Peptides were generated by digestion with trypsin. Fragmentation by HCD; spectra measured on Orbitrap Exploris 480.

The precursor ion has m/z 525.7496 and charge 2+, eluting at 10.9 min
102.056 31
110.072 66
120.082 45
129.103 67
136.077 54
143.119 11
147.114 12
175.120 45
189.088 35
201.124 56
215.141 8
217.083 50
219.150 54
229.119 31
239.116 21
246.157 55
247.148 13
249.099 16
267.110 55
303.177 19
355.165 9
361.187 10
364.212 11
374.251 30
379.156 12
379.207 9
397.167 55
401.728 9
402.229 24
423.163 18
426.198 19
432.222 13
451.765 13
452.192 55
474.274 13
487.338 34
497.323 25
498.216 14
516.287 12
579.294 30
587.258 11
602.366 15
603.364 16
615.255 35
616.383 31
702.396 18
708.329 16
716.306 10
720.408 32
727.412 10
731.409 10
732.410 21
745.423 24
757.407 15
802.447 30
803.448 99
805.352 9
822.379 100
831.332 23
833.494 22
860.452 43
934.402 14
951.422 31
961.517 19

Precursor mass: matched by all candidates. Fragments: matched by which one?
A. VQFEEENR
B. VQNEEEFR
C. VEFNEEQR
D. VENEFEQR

Answer: D, VENEFEQR. Counting the matched b and y ions gives 2 for A, 3 for B, 6 for C and 8 for D.

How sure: 0.99
Marked peaks:
  822.379 y6
  201.124 a2
  175.120 y1
  120.082 immonium F
  951.422 y7
  102.056 immonium E
  229.119 b2
  579.294 y4
  303.177 y2
  708.329 y5
  934.402 y7-NH3
  432.222 y3
  805.352 y6-NH3
Further peaks fit a co-eluting peptide: FVAEKIDAR, 2+, precursor 524.80. Ions: y2 246.157, b2 247.148, y3 361.187, y5 602.366, y6 731.409, y7 802.447